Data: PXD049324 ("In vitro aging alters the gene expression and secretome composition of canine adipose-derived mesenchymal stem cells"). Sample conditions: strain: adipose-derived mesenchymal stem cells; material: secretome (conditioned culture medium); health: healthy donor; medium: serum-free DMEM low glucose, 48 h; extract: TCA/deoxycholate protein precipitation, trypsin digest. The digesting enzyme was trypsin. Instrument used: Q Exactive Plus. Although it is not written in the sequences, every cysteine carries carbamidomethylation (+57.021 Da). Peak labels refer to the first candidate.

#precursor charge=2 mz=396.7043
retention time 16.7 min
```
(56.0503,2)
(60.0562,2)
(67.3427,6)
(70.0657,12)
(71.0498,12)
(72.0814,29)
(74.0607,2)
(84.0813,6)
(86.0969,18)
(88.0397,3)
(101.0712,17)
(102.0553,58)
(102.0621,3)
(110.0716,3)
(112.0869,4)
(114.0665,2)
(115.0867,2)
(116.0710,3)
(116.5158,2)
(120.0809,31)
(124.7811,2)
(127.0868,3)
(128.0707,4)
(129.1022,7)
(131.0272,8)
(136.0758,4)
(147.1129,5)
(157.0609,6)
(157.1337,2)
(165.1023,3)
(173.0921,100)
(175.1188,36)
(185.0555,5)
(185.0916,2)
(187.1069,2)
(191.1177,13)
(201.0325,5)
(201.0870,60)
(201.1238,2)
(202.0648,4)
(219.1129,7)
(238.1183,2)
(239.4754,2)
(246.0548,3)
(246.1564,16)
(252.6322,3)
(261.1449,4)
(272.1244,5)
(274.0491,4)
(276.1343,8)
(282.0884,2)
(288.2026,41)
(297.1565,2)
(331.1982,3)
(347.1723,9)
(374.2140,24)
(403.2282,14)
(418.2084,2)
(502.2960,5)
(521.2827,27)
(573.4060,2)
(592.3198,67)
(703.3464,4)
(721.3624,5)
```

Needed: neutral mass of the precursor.
791.394 Da, where the mass equals 2 times (m/z − 1.00728).

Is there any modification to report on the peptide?
No, none.

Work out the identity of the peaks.
175.1188 [y1], 246.1564 [y2], 374.2140 [y3], 521.2827 [y4], 261.1449 [y4(2+)], 592.3198 [y5], 721.3624 [y6], 201.0870 [b2], 272.1244 [b3], 252.6322 [y4-17(2+)], 703.3464 [y6-18], 173.0921 [a2], 191.1177 [internal AF-28], 219.1129 [internal AF], 276.1343 [internal FQ], 347.1723 [internal AFQ], 418.2084 [internal AFQA], 101.0712 [imm. Q], 102.0553 [imm. E], 112.0869 [imm. R-17], 120.0809 [imm. F]

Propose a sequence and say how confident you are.
AEAFQAR
How sure: secure, 99%

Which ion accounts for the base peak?
The peak at m/z 173.0921 is a2: the first 2 residues (AE), charge 1+, minus CO.